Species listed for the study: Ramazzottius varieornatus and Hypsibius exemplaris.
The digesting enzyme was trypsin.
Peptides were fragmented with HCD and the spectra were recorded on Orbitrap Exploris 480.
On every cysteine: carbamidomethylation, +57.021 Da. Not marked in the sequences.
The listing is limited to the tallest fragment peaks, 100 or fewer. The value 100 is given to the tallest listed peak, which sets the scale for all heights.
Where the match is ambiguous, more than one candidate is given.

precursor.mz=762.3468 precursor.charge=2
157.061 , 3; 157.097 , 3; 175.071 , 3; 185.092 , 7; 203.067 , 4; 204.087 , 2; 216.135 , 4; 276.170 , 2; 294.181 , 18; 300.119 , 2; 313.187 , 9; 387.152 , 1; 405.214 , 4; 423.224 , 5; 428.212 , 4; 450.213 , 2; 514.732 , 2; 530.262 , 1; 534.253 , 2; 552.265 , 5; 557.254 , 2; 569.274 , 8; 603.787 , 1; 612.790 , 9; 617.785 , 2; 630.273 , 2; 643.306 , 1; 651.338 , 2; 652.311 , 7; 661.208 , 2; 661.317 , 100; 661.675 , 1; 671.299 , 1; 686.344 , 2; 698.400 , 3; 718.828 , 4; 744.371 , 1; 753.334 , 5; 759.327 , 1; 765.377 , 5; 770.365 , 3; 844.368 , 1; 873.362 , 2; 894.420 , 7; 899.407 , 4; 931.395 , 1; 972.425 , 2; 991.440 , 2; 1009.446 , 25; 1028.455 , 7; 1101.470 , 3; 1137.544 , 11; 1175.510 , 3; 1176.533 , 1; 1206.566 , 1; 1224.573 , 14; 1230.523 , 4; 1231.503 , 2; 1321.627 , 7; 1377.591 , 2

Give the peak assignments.
y2 294.18, y3 423.22, y4 552.27, y5 651.34, y6 765.38, y7 894.42, y8 1009.45, y9 1137.54, y9++ 569.27, y10 1224.57, y10++ 612.79, y11 1321.63, y11++ 661.32, y12++ 718.83, b2 203.07, b3 300.12, b4 387.15, b6 630.27, b8 873.36, b9 972.43, b10 1101.47, b11 1230.52, b12 1377.59, y2-H2O 276.17, y3-H2O 405.21, y4-H2O 534.25, y8-H2O 991.44, y10-H2O 1206.57, y10-H2O++ 603.79, y11-H2O++ 652.31, a2 175.07, p-H2O++ 753.33, internal-PS-CO 157.10, internal-PS 185.09, internal-SK 216.14, internal-PSK 313.19, internal-DPSK 428.21, internal-PSKDE 557.25, internal-PSKDEN 671.30

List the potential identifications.
SDPSKDENVEEFK (confident)

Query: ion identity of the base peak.
That's y11++ at m/z 661.317, in other words the last 11 residues (PSKDENVEEFK), charge 2+.

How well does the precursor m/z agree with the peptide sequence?
The calculated m/z is 762.3466, so the error is +0.2 ppm.

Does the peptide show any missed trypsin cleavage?
1 in total, after K5.